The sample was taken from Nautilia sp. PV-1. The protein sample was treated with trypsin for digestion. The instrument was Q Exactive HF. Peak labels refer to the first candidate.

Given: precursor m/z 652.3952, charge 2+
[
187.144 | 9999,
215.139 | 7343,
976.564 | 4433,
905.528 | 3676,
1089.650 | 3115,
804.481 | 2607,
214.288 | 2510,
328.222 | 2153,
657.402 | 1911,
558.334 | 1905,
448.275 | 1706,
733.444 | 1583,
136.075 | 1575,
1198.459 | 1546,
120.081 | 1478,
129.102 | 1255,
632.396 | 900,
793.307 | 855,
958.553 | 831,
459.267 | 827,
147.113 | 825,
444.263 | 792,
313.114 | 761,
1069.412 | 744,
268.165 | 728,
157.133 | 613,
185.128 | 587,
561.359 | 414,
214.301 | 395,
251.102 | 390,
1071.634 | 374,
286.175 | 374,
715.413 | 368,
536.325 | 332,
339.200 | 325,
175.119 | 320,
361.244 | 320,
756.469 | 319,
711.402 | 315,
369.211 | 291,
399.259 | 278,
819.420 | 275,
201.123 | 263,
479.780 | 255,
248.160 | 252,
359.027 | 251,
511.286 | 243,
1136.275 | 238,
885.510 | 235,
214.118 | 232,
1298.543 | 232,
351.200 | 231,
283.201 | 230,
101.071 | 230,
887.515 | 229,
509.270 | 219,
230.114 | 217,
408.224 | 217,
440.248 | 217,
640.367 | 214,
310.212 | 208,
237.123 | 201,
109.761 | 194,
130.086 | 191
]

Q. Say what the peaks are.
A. 147.113 (y1 +K), 248.160 (y2 +T), 361.244 (y3 +L), 448.275 (y4 +S), 561.359 (y5 +L), 632.396 (y6 +A), 733.444 (y7 +T), 804.481 (y8 +A), 905.528 (y9 +T), 976.564 (y10 +A), 1089.650 (y11 +L), 215.139 (b2 +TL), 328.222 (b3 +L), 399.259 (b4 +A), 129.102 (y1-H2O), 130.086 (y1-NH3), 887.515 (y9-H2O), 444.263 (y9-H2O++), 958.553 (y10-H2O), 479.780 (y10-H2O++), 1071.634 (y11-H2O), 536.325 (y11-H2O++), 310.212 (b3-H2O), 187.144 (a2), 157.133 (internal LA-CO), 185.128 (internal LA), 201.123 (internal LS), 268.165 (internal LAT-H2O), 286.175 (internal LAT)

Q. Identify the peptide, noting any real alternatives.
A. TLLATATALSLTK
P(correct): 0.99
Alternative assignments: none

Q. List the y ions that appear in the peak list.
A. y1, y2, y3, y4, y5, y6, y7, y8, y9, y10 and y11.

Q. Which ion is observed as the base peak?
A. The annotation at m/z 187.144 is a2, which stands for the first 2 residues (TL), charge 1+, minus CO.